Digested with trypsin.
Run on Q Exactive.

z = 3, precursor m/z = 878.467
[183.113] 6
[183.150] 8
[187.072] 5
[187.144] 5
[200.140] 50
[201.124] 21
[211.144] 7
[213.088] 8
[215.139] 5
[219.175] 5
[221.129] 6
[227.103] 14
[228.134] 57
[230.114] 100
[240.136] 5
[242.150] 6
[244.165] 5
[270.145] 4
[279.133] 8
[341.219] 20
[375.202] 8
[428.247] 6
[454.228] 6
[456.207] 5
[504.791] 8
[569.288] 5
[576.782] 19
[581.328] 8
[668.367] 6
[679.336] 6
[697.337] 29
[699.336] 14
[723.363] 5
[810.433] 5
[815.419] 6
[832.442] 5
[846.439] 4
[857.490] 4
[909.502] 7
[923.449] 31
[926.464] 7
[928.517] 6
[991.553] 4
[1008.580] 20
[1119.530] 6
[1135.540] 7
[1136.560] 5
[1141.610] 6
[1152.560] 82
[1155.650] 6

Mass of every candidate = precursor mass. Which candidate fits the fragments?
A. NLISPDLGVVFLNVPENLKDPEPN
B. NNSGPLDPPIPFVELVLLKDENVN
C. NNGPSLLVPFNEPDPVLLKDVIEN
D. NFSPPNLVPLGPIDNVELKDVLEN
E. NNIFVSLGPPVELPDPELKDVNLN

A
Count of matched b and y ions: 13 for A, 0 for B, 0 for C, 0 for D and 1 for E.

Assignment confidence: very high, 99%
Peak assignments: 230.114 y2 | 1152.560 y10 | 228.134 b2 | 200.140 a2 | 201.124 internal IS | 341.219 b3 | 1008.580 b10 | 576.782 y10^2 | 227.103 internal PE | 699.336 y6 | 213.088 y2-NH3 | 375.202 internal FLN | 581.328 internal PDLGVV | 909.502 b9 | 926.464 y8 | 1135.540 y10-NH3 | 183.113 internal IS-H2O | 428.247 b4 | 454.228 internal PENL | 1155.650 b11 | 456.207 y4 | 810.433 b8 | 991.553 b10-NH3